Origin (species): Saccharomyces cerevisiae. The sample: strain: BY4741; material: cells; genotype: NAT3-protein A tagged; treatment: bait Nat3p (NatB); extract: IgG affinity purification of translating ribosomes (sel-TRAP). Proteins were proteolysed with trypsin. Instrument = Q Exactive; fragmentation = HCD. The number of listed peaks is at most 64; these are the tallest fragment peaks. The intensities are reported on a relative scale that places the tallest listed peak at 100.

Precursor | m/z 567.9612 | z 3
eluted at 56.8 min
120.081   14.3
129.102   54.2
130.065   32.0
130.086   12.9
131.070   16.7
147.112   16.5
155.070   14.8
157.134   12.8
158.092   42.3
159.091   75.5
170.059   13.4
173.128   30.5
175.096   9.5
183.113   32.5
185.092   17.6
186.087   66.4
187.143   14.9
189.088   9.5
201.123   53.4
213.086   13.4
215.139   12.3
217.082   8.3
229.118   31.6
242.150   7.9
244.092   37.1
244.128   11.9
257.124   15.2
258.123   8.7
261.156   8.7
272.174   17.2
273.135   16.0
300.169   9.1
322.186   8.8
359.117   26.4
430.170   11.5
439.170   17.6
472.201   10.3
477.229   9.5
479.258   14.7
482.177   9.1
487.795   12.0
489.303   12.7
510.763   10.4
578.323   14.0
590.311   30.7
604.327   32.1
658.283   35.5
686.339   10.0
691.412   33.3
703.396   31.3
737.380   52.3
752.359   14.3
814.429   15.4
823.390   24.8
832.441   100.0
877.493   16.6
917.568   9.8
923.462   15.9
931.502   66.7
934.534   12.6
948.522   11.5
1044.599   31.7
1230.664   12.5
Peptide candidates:
  LDDQWLVEVDDKVK, probability 99%
Modifications: none; Chemical formula: C76H120N18O26; Share of listed intensity explained: 52%; From protein: Regulator of ribosome biosynthesis (RRS1, Q08746); Measured neutral mass: 1700.862 Da; Residues the ladder does not order: L1-D2, D3-Q4, D11-V13
Peaks accounted for:
120.081   14.3 unassigned
129.102   54.2 y_1-H2O
130.065   32.0 unassigned
130.086   12.9 y_1-NH3
131.070   16.7 unassigned
147.112   16.5 y_1
155.070   14.8 unassigned
157.134   12.8 unassigned
158.092   42.3 unassigned
159.091   75.5 immonium W
170.059   13.4 unassigned
173.128   30.5 unassigned
175.096   9.5 unassigned
183.113   32.5 unassigned
185.092   17.6 unassigned
186.087   66.4 unassigned
187.143   14.9 unassigned
189.088   9.5 unassigned
201.123   53.4 a_2
213.086   13.4 unassigned
215.139   12.3 unassigned
217.082   8.3 unassigned
229.118   31.6 b_2
242.150   7.9 unassigned
244.092   37.1 int. DQ
244.128   11.9 int. DK
257.124   15.2 unassigned
258.123   8.7 unassigned
261.156   8.7 unassigned
272.174   17.2 int. WL-CO
273.135   16.0 unassigned
300.169   9.1 int. WL
322.186   8.8 unassigned
359.117   26.4 int. DDQ
430.170   11.5 int. DQW
439.170   17.6 unassigned
472.201   10.3 b_4
477.229   9.5 unassigned
479.258   14.7 unassigned
482.177   9.1 unassigned
487.795   12.0 unassigned
489.303   12.7 y_4
510.763   10.4 unassigned
578.323   14.0 unassigned
590.311   30.7 unassigned
604.327   32.1 y_5
658.283   35.5 b_5
686.339   10.0 unassigned
691.412   33.3 unassigned
703.396   31.3 y_6
737.380   52.3 y_12(2+)
752.359   14.3 unassigned
814.429   15.4 y_7-H2O
823.390   24.8 unassigned
832.441   100.0 y_7
877.493   16.6 unassigned
917.568   9.8 unassigned
923.462   15.9 unassigned
931.502   66.7 y_8
934.534   12.6 unassigned
948.522   11.5 unassigned
1044.599   31.7 y_9
1230.664   12.5 y_10